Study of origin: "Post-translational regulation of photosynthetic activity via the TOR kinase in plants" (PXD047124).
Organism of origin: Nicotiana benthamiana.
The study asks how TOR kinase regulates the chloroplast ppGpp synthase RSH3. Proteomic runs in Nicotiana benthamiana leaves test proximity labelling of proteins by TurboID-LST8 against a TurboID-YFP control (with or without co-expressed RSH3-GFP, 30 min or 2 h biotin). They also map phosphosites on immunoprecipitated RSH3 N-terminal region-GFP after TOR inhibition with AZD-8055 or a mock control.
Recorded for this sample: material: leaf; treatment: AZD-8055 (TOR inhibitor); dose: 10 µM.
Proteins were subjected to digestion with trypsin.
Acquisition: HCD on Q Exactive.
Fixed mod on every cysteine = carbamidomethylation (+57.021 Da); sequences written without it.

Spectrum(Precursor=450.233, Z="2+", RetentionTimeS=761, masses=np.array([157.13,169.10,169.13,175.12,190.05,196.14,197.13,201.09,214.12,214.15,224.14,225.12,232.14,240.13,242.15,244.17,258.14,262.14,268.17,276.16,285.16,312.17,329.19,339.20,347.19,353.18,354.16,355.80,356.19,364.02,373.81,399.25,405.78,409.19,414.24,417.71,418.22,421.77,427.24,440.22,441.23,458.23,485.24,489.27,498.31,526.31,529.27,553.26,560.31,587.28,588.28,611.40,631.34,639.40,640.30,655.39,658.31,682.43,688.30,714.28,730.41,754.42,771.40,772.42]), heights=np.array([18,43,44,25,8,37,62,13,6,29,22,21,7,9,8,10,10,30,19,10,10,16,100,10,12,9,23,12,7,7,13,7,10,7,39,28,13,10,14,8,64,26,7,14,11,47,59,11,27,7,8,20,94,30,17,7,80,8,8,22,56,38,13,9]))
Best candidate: QLEAEPGR, very strong, 99%
Modifications: none
Elemental formula: C37H62N12O14
Calculated mass: 898.4508 Da
Bonds covered: 7 of 7
Neutral mass: 898.451 Da
Order not fixed by the main ion series: none
Assigned peaks: 175.12 is y_1 +R, 232.14 is y_2 +G, 329.19 is y_3 +P, 458.23 is y_4 +E, 529.27 is y_5 +A, 658.31 is y_6 +E, 771.40 is y_7 +L, 242.15 is b_2 +QL, 312.17 is y_3-NH3, 440.22 is y_4-H2O, 640.30 is y_6-H2O, 224.14 is b_2-H2O, 225.12 is b_2-NH3, 353.18 is b_3-H2O, 354.16 is b_3-NH3, 553.26 is b_5-H2O, 214.15 is a_2, 441.23 is precursor-H2O++